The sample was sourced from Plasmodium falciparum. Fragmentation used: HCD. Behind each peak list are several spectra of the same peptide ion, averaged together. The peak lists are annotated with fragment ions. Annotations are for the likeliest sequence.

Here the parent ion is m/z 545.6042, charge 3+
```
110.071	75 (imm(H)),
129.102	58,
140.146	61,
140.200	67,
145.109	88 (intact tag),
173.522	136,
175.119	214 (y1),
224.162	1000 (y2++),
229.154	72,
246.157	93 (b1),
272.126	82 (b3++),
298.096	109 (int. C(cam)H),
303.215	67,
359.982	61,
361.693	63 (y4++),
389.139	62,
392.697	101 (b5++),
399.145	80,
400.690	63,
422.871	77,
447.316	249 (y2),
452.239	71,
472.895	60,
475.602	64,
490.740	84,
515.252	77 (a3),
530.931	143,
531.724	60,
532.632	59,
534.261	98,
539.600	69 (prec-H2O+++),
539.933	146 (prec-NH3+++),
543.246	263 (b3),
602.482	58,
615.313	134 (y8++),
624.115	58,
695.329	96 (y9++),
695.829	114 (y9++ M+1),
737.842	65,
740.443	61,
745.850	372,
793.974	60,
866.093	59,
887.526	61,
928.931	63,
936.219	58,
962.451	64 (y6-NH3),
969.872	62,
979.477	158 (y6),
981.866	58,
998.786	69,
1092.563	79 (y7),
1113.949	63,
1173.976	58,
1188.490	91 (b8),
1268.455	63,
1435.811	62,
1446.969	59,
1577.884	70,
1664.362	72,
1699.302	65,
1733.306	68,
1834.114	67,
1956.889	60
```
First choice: (itraq4)-TC(cam)HIQEC(cam)DK(itraq4)R (almost certain, 99%)
PTMs: an iTRAQ 4-plex tag on the N-terminus, carbamidomethylation on C2, carbamidomethylation on C7 and an iTRAQ 4-plex tag on K9
Calculated monoisotopic mass: 1633.7908 Da
Explained intensity: 51%